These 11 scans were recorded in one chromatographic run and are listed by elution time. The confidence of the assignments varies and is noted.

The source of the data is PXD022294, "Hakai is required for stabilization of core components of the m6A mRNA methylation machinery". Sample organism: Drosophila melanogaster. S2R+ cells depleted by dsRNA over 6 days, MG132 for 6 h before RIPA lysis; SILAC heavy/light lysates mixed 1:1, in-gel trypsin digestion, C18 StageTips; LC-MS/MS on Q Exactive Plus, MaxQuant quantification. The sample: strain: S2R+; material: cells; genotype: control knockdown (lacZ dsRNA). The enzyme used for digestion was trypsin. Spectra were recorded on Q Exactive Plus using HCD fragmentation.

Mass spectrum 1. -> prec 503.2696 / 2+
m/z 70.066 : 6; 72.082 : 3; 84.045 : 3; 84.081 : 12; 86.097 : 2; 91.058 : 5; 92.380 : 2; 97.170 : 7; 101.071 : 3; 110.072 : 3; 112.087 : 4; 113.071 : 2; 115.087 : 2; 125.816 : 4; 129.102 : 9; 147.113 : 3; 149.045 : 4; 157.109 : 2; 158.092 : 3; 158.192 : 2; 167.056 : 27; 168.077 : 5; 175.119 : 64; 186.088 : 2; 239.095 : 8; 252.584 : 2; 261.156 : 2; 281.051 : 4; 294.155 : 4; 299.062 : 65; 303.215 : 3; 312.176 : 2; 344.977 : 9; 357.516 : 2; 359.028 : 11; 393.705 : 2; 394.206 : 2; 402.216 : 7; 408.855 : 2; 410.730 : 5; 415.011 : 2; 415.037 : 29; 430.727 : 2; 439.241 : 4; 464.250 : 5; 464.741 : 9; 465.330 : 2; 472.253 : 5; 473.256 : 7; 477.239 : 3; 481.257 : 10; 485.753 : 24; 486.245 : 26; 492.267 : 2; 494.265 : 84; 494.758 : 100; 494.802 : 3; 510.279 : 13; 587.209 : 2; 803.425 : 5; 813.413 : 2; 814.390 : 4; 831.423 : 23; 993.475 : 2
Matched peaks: no assignments
Candidate: unidentified

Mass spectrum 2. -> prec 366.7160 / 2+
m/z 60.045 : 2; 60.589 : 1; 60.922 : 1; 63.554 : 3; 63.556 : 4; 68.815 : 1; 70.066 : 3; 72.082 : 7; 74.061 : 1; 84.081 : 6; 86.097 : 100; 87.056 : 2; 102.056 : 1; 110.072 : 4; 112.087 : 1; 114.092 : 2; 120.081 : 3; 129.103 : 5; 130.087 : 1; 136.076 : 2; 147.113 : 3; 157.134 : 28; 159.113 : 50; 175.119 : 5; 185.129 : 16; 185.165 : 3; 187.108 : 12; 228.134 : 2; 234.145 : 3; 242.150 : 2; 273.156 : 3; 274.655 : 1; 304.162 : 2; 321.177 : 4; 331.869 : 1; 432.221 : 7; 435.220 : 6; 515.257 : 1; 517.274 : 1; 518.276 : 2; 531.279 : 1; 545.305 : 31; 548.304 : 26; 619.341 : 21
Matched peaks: immonium L/I 86.097, a2 157.134, y5 548.304, y6 619.341, b2 185.129, y4 435.220, immonium K-NH3 84.081, y1-H2O 129.103, y3 321.177, y1 147.113, y2 234.145, immonium S 60.045, immonium N 87.056, int(LN) 228.134, y5 2+ 274.655, y1-NH3 130.087, y5-NH3 531.279
Candidate: LALNSSK, 98%

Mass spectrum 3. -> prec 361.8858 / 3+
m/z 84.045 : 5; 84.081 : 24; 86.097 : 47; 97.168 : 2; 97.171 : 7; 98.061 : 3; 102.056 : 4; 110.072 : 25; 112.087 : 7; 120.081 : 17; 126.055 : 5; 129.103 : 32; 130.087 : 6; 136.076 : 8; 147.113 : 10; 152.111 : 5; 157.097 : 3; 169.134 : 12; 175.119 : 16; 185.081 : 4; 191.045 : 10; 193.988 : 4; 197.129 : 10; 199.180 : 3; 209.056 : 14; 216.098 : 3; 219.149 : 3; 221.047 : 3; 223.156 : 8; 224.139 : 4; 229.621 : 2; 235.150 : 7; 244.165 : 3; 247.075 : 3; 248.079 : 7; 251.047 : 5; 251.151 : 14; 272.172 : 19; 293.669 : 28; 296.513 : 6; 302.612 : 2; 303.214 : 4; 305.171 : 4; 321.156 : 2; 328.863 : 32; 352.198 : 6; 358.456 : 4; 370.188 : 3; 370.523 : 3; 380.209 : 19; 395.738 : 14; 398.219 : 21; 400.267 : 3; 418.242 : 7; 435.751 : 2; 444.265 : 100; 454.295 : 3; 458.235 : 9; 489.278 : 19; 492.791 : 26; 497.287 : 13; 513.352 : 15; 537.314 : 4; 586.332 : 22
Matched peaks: y8 2+ 444.265, y9 3+ 328.863, y9 2+ 492.791, y2 272.172, y1 175.119, y7 2+ 395.738, a2 169.134, b2 197.129, immonium R-NH3 112.087, y3-NH3 352.198, y8 3+ 296.513, y5 537.314, y8-NH3 2+ 435.751
Candidate: VPPPRPAPPR, 90%
Another precursor seems to contribute: HIFVPADRK/3 at m/z 361.54, with y1 147.113, b2 251.151, y2 303.214, b3 398.219, y3 418.242, y4 489.278, b4 497.287, y5 586.332

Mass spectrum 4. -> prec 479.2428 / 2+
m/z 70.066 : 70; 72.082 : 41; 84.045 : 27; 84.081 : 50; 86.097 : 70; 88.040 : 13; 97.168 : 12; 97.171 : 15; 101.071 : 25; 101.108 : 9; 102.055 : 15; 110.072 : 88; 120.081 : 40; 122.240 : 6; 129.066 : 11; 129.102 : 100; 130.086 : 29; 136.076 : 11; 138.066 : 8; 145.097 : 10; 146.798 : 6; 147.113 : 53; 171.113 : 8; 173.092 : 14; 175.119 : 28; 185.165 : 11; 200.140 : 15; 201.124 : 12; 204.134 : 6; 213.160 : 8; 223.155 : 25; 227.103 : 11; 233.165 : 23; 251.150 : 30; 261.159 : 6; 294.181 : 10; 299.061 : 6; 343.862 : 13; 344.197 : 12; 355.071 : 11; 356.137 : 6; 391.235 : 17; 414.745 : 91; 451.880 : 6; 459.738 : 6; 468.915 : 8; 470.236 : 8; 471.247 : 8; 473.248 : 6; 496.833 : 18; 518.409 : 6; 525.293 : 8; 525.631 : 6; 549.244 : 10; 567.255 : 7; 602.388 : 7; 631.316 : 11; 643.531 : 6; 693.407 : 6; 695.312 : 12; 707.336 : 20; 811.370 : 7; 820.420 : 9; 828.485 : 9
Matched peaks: y1-H2O 129.102, immonium H 110.072, immonium L/I 86.097, immonium P 70.066, y1 147.113, immonium K-NH3 84.081, b2 251.150, y1-NH3 130.086, immonium Q-NH3 84.045, a2 223.155, immonium Q 101.071, y6 707.336, immonium D 88.040, immonium Y 136.076, y7 820.420, immonium K 101.108, p-H2O 2+ 470.236, b7 811.370
Candidate: HIPQDGYK, 30%

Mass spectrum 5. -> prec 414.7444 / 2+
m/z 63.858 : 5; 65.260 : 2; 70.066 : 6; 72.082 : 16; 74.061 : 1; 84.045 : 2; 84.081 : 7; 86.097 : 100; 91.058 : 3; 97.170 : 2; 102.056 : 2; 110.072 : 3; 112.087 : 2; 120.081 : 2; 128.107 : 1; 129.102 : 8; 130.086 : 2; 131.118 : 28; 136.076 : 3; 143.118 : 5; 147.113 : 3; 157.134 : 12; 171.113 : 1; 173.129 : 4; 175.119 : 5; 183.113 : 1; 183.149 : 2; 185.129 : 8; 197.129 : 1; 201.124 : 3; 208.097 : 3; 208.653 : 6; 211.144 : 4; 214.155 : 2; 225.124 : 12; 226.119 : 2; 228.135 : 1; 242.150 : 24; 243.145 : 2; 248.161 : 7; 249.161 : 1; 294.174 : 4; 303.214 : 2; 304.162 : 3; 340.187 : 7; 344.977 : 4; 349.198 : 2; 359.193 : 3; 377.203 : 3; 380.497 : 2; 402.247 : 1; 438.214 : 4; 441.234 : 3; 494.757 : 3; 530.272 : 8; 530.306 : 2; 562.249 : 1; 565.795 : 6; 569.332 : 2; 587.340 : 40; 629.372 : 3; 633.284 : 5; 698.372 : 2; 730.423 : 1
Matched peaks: immonium L/I 86.097, y5 587.340, b2 242.150, b2-NH3 225.124, y1-H2O 129.102, immonium K-NH3 84.081, y2 248.161, int(PLE) 340.187, immonium P 70.066, y5 2+ 294.174, int(PL) 211.144, y1 147.113, y3-H2O 359.193, y3 377.203, int(PLET) 441.234, y1-NH3 130.086, int(PL-CO) 183.149, y6-NH3 698.372, y6-H2O 2+ 349.198, immonium E-H2O 84.045, y5-H2O 569.332, a2 214.155, int(QP) 226.119, immonium E 102.056, immonium T 74.061
Candidate: LQPLETK, 60%

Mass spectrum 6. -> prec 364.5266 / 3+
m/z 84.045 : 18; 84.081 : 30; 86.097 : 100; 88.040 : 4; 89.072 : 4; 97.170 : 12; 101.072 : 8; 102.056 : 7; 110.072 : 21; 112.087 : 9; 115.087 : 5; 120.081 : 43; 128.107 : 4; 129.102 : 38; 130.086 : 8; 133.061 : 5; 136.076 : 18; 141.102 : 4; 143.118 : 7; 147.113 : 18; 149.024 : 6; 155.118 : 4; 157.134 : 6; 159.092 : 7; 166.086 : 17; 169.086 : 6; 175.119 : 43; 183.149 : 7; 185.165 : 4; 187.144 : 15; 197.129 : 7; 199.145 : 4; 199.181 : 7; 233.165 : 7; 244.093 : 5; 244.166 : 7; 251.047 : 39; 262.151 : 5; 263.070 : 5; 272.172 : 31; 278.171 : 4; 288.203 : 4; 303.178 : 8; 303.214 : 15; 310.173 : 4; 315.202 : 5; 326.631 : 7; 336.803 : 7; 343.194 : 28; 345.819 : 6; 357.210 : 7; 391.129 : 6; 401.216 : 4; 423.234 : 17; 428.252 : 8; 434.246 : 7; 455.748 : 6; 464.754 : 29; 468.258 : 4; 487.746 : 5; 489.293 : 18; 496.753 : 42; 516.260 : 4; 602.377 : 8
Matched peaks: immonium L/I 86.097, y1 175.119, y7 2+ 496.753, immonium K-NH3 84.081, y7-CH4SO 2+ 464.754, p-CH4SO 3+ 343.194, immonium Q-NH3 84.045, y3 489.293, y6 2+ 423.234, y2 303.214, immonium R-NH3 112.087, y4 602.377, immonium Q 101.072, immonium W 159.092, y5-NH3 2+ 357.210, int(M[+15.9949]DQ) 391.129, y7-H2O 2+ 487.746, immonium D 88.040
Candidate: VM[+15.9949]DQLWKR, 90%

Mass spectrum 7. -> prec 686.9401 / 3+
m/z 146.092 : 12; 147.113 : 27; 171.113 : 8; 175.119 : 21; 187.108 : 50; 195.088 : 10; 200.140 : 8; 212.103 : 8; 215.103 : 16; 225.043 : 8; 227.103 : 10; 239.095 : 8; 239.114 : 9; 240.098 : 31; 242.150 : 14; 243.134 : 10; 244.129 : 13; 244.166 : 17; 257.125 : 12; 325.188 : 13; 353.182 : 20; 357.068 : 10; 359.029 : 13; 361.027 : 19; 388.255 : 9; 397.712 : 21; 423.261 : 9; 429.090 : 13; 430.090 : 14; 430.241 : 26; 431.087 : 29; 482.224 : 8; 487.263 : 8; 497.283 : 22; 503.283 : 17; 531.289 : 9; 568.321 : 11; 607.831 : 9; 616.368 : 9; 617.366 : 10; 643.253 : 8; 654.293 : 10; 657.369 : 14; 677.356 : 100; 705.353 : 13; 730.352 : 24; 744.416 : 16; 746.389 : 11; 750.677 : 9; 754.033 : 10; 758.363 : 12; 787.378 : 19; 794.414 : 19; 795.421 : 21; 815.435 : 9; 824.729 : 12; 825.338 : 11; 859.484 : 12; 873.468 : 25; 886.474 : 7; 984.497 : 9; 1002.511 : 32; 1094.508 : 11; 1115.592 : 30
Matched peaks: no assignments
Candidate: no confident match

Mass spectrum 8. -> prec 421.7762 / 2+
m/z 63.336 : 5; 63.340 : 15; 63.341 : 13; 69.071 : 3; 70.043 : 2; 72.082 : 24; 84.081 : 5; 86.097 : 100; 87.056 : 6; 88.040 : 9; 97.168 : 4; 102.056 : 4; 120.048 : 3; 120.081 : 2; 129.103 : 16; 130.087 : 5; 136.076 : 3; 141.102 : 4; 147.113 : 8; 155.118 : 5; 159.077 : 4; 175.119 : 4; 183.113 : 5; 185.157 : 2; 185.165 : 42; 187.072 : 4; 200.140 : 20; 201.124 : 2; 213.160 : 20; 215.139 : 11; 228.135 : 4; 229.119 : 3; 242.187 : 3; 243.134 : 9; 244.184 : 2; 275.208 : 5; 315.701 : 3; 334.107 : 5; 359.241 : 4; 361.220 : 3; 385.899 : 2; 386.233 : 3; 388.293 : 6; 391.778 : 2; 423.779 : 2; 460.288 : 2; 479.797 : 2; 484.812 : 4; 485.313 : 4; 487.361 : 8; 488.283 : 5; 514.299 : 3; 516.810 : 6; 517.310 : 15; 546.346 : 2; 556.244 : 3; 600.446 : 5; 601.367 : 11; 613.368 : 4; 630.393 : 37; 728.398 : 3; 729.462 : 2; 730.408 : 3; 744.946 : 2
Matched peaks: immonium L/I 86.097, a2 185.165, y6 630.393, immonium V 72.082, b2 213.160, y5 517.310, y1 175.119, y6-NH3 613.368, y6 2+ 315.701, y3 361.220, y7 729.462, y4 460.288
Candidate: IVLGVSVR, 95%
Another precursor seems to contribute: LEIELAR/2 at m/z 422.25, with b2 243.134, y3 359.241, y4 488.283, y5 601.367, y6 730.408

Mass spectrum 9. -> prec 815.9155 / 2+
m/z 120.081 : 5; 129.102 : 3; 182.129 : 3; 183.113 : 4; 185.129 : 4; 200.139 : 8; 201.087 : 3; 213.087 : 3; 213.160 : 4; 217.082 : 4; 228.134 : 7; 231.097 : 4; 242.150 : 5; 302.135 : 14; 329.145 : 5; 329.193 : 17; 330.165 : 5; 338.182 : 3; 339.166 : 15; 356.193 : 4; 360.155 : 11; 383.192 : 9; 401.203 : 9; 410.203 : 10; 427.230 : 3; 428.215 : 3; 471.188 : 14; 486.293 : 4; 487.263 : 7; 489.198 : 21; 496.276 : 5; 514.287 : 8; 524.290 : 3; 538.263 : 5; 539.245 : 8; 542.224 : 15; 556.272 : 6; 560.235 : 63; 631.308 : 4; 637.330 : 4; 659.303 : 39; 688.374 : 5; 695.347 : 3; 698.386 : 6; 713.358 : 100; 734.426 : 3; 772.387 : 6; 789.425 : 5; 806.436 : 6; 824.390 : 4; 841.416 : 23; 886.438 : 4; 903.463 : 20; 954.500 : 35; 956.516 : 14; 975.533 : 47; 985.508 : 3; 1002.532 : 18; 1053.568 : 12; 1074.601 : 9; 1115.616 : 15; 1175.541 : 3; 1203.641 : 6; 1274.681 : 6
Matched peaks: no assignments
Candidate: no reliable match
Seems to contain ions of: ALSEILVNTANSAVAR/2 at m/z 814.95, with b2 185.129, b4 401.203, b5 514.287, y7 688.374, y8 789.425, y9 903.463, y10 1002.532, y11 1115.616

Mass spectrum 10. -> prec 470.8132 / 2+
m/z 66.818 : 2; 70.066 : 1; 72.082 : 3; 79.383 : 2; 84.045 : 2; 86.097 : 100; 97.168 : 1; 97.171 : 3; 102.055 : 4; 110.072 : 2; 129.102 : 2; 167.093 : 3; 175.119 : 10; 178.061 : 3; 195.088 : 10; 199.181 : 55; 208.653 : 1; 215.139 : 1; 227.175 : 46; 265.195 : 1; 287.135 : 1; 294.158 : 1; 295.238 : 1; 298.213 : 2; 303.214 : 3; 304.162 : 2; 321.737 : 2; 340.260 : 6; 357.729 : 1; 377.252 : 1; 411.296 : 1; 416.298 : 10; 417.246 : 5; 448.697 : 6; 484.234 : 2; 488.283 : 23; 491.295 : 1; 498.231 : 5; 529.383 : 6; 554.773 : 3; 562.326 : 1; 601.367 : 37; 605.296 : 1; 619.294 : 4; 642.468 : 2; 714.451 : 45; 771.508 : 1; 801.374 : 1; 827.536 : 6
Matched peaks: immonium L/I 86.097, a2 199.181, b2 227.175, y6 714.451, y5 601.367, y4 488.283, y1 175.119, y7 827.536, b3 340.260, y3 417.246, immonium E 102.055, int(ILA) 298.213, immonium E-H2O 84.045, y2 304.162, y6 2+ 357.729, y2-NH3 287.135, int(LILA) 411.296
Candidate: LLILALER, 95%

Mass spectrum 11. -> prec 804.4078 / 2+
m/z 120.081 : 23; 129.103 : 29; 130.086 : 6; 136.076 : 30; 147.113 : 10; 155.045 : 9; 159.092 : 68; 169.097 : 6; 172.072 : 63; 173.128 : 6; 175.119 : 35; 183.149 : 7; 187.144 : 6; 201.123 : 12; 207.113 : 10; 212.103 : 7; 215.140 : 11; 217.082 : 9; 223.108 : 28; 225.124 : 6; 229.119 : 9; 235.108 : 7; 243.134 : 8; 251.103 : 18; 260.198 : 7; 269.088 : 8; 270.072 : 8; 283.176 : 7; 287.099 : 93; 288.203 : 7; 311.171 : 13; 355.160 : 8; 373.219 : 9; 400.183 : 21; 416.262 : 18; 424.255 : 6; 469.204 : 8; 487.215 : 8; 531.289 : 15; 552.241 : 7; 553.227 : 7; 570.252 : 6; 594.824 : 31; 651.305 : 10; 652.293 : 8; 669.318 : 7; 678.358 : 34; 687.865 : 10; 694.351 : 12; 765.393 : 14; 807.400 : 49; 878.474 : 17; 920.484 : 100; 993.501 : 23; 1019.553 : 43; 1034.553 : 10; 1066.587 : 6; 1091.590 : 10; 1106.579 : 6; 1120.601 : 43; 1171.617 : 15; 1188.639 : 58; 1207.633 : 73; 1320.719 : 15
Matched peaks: no assignments
Candidate: no reliable match